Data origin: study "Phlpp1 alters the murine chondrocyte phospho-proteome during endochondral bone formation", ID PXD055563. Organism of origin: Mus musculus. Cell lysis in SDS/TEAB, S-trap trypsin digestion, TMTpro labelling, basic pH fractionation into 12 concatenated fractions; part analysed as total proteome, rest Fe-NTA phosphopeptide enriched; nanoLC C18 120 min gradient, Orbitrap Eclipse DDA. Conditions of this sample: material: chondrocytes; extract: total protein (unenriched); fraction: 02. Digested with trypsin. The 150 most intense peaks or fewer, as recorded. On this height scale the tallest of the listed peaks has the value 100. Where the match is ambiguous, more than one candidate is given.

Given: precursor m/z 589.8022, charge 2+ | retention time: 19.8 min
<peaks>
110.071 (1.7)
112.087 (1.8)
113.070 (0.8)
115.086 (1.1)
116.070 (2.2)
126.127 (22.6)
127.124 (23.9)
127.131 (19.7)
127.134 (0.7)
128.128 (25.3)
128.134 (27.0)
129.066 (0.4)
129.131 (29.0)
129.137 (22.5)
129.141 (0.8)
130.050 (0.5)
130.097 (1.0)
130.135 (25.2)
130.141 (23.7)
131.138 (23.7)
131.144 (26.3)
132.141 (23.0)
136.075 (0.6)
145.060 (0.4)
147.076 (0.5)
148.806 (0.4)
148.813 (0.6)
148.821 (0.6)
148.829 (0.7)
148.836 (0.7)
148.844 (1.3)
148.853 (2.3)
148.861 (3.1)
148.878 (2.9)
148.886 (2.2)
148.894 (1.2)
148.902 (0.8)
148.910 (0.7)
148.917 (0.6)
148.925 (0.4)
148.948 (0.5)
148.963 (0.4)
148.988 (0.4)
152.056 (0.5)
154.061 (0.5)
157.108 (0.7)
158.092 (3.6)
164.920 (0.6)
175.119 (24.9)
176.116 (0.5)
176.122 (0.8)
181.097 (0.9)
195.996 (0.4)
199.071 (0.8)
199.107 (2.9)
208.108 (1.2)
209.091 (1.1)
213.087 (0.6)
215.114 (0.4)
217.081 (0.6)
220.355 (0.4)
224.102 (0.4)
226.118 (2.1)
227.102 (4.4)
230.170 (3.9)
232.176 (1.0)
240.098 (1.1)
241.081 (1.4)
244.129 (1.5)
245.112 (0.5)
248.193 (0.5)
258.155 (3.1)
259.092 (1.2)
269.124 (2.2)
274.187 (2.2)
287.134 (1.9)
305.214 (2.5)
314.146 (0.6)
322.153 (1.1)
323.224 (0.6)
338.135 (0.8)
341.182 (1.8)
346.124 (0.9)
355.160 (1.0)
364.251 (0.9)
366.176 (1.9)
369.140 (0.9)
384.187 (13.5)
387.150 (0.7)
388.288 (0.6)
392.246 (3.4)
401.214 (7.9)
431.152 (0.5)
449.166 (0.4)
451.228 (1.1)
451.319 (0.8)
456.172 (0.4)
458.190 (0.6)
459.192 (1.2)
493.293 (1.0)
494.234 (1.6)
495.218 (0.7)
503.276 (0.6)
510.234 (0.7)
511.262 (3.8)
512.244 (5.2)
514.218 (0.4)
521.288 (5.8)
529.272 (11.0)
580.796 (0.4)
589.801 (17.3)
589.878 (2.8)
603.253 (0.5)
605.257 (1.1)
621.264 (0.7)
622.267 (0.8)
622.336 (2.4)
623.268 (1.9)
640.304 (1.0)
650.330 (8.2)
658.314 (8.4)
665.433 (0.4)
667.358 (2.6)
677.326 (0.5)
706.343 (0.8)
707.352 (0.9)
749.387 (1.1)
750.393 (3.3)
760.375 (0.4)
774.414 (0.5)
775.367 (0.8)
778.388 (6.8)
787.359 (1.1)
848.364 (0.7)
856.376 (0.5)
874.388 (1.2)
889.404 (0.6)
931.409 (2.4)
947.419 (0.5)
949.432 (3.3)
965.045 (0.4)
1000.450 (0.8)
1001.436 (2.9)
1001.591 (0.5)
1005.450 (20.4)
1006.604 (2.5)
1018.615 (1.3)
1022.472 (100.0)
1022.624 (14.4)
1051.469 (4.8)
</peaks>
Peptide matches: {"[TMTpro]-SEEQPER": "99%"}
Intensity explained: 63% | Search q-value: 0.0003 | Organism: Mus musculus | Neutral mass: 1177.590 Da | Order not fixed by the main ion series: P5-E6
Peaks accounted for: 175.12 [y1+], 401.21 [y3+], 529.27 [y4+], 658.31 [y5+], 787.36 [y6+], 392.25 [b1+], 521.29 [b2+], 650.33 [b3+], 778.39 [b4+], 157.11 [y1-H2O+], 158.09 [y1-NH3+], 287.13 [y2-NH3+], 384.19 [y3-NH3+], 511.26 [y4-H2O+], 512.24 [y4-NH3+], 640.30 [y5-H2O+], 503.28 [b2-H2O+], 760.38 [b4-H2O+], 364.25 [a1+], 493.29 [a2+], 622.34 [a3+], 750.39 [a4+], 580.80 [prec-H2O++], 589.80 [prec++], 355.16 [EQP internal], 369.14 [EEQ-H2O internal], 387.15 [EEQ internal], 112.09 [immonium R-NH3], 305.21 [intact tag], 126.13 [reporter], 127.12 [reporter], 127.13 [reporter], 127.13 [reporter], 128.13 [reporter], 128.13 [reporter], 129.13 [reporter], 129.14 [reporter], 129.14 [reporter], 130.14 [reporter], 130.14 [reporter], 131.14 [reporter], 131.14 [reporter], 132.14 [reporter], 176.12 [y1+ iso1]